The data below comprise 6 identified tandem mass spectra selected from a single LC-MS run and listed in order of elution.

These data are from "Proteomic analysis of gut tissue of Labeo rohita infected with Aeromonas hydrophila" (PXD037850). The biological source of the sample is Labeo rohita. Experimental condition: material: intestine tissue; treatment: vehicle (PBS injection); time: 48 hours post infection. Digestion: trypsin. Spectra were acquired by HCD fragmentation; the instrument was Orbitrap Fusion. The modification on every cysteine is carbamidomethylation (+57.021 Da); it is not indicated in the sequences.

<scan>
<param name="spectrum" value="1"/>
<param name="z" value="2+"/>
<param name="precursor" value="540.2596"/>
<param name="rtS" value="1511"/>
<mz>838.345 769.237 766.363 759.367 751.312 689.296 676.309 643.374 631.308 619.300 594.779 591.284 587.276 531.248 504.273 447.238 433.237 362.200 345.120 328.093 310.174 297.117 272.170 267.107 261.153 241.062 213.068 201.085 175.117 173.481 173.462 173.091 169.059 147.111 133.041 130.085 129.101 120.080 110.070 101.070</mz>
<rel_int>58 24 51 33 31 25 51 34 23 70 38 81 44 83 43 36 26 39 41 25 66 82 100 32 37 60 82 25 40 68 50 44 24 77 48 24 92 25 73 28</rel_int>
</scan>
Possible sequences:
1. QGQFDAATNK: secure
Monoisotopic mass: 1078.5043 Da; Share of listed intensity explained: 36%; Order taken from the database: Q1-Q3
Fragment matches: 101.070 (a1); 120.080 (imm(F)); 129.101 (y1-18); 130.085 (y1-17); 147.111 (y1); 169.059 (b2-17); 261.153 (y2); 297.117 (b3-17); 362.200 (y3); 433.237 (y4); 504.273 (y5); 531.248 (parent-18^2); 619.300 (y6); 766.363 (y7)

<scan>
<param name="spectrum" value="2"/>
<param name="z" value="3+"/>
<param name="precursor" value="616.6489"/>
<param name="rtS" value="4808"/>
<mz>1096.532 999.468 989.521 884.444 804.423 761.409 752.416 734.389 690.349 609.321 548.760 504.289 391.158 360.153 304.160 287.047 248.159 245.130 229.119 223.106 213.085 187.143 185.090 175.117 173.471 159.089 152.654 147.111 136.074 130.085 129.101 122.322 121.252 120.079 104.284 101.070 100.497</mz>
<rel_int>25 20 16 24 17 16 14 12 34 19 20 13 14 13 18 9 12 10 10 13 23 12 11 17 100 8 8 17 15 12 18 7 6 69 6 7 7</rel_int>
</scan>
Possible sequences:
1. LPHGVFTPDFQDFVTK: probable
Monoisotopic mass: 1846.9254 Da; Share of listed intensity explained: 44%; Order taken from the database: L1-V5, F6-T7, F10-Q11, D12-V14
Fragment matches: 101.070 (imm(Q)); 120.079 (imm(F)); 129.101 (y1-18); 130.085 (y1-17); 147.111 (y1); 248.159 (y2); 360.153 (PDF internal); 391.158 (DFQ internal); 504.289 (b5); 548.760 (y9^2); 609.321 (y5); 734.389 (b7-18); 884.444 (y7); 999.468 (y8); 1096.532 (y9)

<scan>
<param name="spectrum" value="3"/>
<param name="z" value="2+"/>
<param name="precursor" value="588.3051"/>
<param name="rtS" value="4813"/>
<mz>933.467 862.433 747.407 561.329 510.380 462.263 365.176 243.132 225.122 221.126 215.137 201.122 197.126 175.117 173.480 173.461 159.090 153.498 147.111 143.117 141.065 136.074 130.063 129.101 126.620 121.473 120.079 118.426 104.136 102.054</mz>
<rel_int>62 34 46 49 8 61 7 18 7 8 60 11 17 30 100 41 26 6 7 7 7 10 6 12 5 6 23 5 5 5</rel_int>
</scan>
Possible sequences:
1. ELADWVSSLR: secure
Monoisotopic mass: 1174.5982 Da; Share of listed intensity explained: 59%; Order taken from the database: E1-L2, S7-L9
Fragment matches: 102.054 (a1); 159.090 (imm(W)); 175.117 (y1); 201.122 (SL internal); 215.137 (a2); 225.122 (b2-18); 243.132 (b2); 462.263 (y4); 561.329 (y5); 747.407 (y6); 862.433 (y7); 933.467 (y8)

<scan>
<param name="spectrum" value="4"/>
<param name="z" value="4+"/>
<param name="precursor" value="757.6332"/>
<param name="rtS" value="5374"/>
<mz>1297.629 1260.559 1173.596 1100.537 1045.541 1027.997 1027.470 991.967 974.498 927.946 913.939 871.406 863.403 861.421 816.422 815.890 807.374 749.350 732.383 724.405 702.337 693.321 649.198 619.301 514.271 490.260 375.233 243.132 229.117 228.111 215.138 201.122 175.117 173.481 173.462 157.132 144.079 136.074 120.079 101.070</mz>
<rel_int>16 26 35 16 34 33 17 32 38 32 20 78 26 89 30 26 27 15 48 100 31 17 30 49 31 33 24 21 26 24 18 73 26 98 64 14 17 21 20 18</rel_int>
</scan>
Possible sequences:
1. DLPDSLHELHLDNNQIQAIELEDLSR: probable
Monoisotopic mass: 3026.4945 Da; Share of listed intensity explained: 53%; Order taken from the database: D1-L2, P3-N14, L24-S25
Fragment matches: 101.070 (imm(Q)); 175.117 (y1); 201.122 (a2); 215.138 (EL-28 internal); 229.117 (b2); 243.132 (EL internal); 375.233 (y3); 490.260 (y4); 514.271 (y9-18^2); 619.301 (y5); 732.383 (y6); 807.374 (b14^2); 861.421 (y7); 871.406 (b15^2); 927.946 (b16^2); 974.498 (y8); 991.967 (b17^2); 1045.541 (y9); 1173.596 (y10)

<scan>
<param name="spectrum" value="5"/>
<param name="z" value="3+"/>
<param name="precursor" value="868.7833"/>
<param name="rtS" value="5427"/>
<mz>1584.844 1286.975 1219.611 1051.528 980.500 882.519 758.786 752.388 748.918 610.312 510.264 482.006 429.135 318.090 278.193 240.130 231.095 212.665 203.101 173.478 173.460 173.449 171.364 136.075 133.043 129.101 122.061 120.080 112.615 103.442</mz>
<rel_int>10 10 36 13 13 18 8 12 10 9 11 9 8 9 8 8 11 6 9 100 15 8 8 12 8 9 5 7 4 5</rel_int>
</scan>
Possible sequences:
1. KEGLEILVTQNCPAAIDEIFTSR: probable
Monoisotopic mass: 2603.3265 Da; Share of listed intensity explained: 34%; Order taken from the database: K1-V8, T9-C12, P13-A14, I16-D17, E18-I19, F20-R23
Fragment matches: 120.080 (imm(F)); 133.043 (imm(C(cam))); 240.130 (b2-18); 510.264 (y4); 610.312 (y11^2); 752.388 (y6); 882.519 (b8); 980.500 (y8); 1051.528 (y9); 1219.611 (y11)

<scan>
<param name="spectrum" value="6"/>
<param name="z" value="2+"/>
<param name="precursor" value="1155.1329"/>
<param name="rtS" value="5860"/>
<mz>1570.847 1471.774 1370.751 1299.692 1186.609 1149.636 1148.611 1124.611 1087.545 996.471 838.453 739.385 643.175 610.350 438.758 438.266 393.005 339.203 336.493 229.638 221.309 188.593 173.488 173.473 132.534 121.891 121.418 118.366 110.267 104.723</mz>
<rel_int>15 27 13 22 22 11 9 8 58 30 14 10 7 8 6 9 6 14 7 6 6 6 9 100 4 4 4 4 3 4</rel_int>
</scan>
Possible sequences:
1. TGELPLQVTAIVPSLMAQDAVR: probable
Monoisotopic mass: 2308.2461 Da; Share of listed intensity explained: 45%; Order taken from the database: T1-Q7, P13-R22
Fragment matches: 438.266 (PLQV internal); 610.350 (PLQVTA internal); 739.385 (b7); 838.453 (b8); 1087.545 (y10); 1186.609 (y11); 1299.692 (y12); 1370.751 (y13); 1471.774 (y14); 1570.847 (y15)